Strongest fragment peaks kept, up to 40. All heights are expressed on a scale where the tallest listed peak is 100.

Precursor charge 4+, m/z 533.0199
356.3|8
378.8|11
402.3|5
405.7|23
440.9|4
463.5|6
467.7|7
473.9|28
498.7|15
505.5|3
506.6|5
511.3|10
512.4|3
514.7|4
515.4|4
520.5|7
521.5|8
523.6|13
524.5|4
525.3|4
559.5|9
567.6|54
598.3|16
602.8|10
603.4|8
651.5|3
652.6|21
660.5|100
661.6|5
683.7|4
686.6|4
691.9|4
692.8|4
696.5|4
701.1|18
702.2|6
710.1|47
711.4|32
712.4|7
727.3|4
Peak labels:
* 567.6 = y10++
* 378.8 = y10+++
* 602.8 = y11++
* 660.5 = y12++
* 710.1 = y13++
* 473.9 = y13+++
* 598.3 = b5
* 405.7 = b7++
* 498.7 = b9++
* 652.6 = b18+++
* 701.1 = y13-H2O++
* 356.3 = b3 or b6++
Peptide: HSMELLVDAPMDM(ox)GLGIKR, 0.50 or HSMELLVDAPM(ox)DMGLGIKR, 0.40
The doubt is over which residue is modified.
Neutral mass: 2128.050 Da

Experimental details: The study covers Bathymodiolus thermophilus and Bathymodiolus azoricus. Recorded for this sample: material: gill tissue. The proteins underwent trypsin digestion. Fragment tolerance: 0.5 m/z.